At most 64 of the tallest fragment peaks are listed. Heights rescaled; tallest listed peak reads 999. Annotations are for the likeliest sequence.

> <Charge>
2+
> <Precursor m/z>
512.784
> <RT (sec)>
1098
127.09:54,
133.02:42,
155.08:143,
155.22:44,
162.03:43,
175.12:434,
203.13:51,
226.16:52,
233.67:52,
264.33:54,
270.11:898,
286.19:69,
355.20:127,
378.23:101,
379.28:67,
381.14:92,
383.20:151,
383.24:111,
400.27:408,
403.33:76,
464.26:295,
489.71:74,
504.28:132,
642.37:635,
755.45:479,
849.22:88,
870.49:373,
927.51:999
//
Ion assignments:
175.12	y1
400.27	y3
642.37	y5
755.45	y6
378.23	y6^2
870.49	y7
927.51	y8
464.26	y8^2
155.08	b2
270.11	b3
383.20	b4
286.19	y2-NH3
383.24	y3-NH3
127.09	a2
355.20	a4
504.28	precursor-NH3^2
226.16	internal PK
Ranking:
1. PGDLQNPKR [0.99]
Formula: C43H73N15O14
Monoisotopic mass: 1023.5461 Da
Protein: DNA fragmentation factor subunit alpha (DFFA, O00273)
Position in protein: 317-325
Protein's organism: Homo sapiens
Neutral mass: 1023.553 Da
Order not shown by the fragments: Q5-N6, P7-K8

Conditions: Sample organism: Homo sapiens. Fragmentation | HCD.